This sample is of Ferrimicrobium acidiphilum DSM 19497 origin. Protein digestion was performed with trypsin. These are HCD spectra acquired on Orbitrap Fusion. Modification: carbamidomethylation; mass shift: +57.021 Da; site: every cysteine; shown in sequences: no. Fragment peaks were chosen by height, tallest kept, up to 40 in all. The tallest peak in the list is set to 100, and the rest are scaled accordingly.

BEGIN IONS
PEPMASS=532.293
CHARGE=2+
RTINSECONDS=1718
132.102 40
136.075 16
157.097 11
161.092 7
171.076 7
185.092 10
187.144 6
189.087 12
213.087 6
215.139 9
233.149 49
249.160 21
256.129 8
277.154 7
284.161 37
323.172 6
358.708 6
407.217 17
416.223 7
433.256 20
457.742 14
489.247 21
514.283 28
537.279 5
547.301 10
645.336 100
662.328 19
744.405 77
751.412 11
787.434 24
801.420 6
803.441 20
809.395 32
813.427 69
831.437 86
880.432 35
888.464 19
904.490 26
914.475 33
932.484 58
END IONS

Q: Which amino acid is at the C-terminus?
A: That is leucine or isoleucine (L/I).

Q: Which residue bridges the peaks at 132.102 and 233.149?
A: Difference 101.047, in line with threonine (T) (residue mass 101.048).

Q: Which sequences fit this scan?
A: YIRPDVSTL
Posterior probability: 99%

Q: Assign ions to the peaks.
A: b5 = 645.336, b7 = 831.437, b6 = 744.405, b7-H2O = 813.427, b8 = 932.484, y2 = 233.149, y1 = 132.102, b8-H2O = 914.475, a8 = 904.490, y7 = 787.434, a2 = 249.160, b3 = 433.256, a7 = 803.441, b7-H2O++ = 407.217, Imm-Y = 136.075, b8-H2O++ = 457.742, int ST = 189.087, int PD-CO = 185.092, y2-H2O = 215.139, b2 = 277.154, int ST-H2O = 171.076, b7++ = 416.223, int ST-CO = 161.092, int PD = 213.087, b5++ = 323.172